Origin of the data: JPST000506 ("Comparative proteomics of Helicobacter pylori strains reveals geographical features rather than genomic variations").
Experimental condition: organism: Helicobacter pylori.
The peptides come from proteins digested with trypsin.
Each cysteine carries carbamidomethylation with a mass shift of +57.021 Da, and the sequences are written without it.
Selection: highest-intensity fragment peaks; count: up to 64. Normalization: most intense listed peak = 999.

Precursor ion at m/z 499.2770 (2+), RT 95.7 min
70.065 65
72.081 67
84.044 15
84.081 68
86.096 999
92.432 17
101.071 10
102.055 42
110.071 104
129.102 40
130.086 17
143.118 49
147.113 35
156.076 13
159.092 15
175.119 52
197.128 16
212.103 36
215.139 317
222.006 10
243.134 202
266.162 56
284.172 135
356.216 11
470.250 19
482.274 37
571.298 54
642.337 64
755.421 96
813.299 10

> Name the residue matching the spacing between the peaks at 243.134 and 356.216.
The gap amounts to 113.082; the matching residue is leucine or isoleucine (L/I) at residue mass 113.084.

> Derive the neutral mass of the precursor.
996.539 Da, obtained as 2 × (m/z − 1.00728).

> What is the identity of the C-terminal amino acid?
Residue: lysine (K).

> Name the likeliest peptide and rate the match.
1. IEIATWHK: 0.99

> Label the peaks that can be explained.
- E-H2O immonium, 84.044
- K-NH3 immonium, 84.081
- L/I immonium, 86.096
- E immonium, 102.055
- H immonium, 110.071
- y1-H2O+, 129.102
- y1-NH3+, 130.086
- y1+, 147.113
- W immonium, 159.092
- a2+, 215.139
- b2+, 243.134
- y2-H2O+, 266.162
- y2+, 284.172
- b3+, 356.216
- y3+, 470.250
- y4+, 571.298
- y5+, 642.337
- y6+, 755.421